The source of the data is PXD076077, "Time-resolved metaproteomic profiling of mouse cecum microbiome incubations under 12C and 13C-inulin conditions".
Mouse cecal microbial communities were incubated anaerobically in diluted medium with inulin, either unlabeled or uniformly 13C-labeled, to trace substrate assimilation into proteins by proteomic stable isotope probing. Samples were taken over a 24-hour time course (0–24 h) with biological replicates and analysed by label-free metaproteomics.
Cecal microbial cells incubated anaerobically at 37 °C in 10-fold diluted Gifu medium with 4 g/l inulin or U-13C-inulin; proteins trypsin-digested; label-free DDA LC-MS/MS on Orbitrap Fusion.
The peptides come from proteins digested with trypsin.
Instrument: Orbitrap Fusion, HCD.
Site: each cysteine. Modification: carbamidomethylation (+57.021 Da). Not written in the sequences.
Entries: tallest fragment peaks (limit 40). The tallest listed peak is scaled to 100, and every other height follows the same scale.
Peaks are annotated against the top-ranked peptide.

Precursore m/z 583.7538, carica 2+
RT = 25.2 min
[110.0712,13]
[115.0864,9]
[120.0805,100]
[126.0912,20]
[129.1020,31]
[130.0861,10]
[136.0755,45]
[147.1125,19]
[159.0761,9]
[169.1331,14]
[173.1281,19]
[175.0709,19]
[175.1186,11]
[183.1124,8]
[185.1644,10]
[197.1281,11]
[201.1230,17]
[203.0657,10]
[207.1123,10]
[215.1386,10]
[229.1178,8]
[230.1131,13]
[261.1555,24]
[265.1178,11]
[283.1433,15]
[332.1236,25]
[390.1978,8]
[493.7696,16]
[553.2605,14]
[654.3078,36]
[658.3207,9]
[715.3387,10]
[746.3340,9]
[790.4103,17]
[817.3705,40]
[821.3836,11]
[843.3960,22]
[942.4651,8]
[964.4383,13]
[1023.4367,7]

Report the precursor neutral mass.
The neutral mass is 1165.493 Da, from (m/z − 1.00728) × 2.

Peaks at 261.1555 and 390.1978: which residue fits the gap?
For a gap of 129.0423, the match is glutamate (E), with residue mass 129.0426.

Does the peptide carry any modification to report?
No reportable modification.

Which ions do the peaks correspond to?
120.0805 -> imm. F; 129.1020 -> y1-H2O; 130.0861 -> y1-NH3; 136.0755 -> imm. Y; 147.1125 -> y1; 175.0709 -> a2; 203.0657 -> b2; 261.1555 -> y2; 265.1178 -> int. YT; 332.1236 -> b3-H2O; 390.1978 -> y3; 553.2605 -> y4; 654.3078 -> y5; 817.3705 -> y6; 964.4383 -> y7

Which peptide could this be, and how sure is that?
DSFYTYENK (very high)

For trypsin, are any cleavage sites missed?
No missed sites.

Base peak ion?
The peak at m/z 120.0805 is imm. F: the immonium ion of phenylalanine.

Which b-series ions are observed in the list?
b2.